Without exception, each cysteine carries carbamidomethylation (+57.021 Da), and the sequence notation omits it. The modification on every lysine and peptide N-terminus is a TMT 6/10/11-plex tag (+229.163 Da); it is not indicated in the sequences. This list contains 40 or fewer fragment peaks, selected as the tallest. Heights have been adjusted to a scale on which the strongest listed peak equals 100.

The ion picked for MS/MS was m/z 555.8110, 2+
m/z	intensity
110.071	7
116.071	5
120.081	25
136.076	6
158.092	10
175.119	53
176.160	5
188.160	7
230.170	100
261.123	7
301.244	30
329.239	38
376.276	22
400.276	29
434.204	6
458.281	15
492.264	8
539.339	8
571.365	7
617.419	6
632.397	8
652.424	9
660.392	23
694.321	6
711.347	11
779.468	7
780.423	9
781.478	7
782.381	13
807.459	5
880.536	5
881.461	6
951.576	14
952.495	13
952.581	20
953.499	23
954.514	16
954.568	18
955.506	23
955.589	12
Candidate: VAPYFER
Est. probability: 0.99
Modifications: only the fixed ones
Formula: C50[13C]4H80N11[15N]O13
Theoretical neutral mass: 1109.6072 Da
Explained intensity: 57%
Protein's organism: Rattus norvegicus
Order not fixed by the main ion series: P3-Y4
Explained peaks: 120.081 (immonium F), 136.076 (immonium Y), 158.092 (y1-17), 175.119 (y1), 230.170 (intact tag), 301.244 (a1), 329.239 (b1), 400.276 (b2), 434.204 (y3-17), 632.397 (a4), 660.392 (b4), 694.321 (y5-17), 711.347 (y5), 779.468 (a5), 782.381 (y6), 807.459 (b5)

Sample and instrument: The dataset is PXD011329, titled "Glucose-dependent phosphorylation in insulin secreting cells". The sample is from Rattus norvegicus. enzyme=trypsin. Data were collected on LTQ Orbitrap Elite.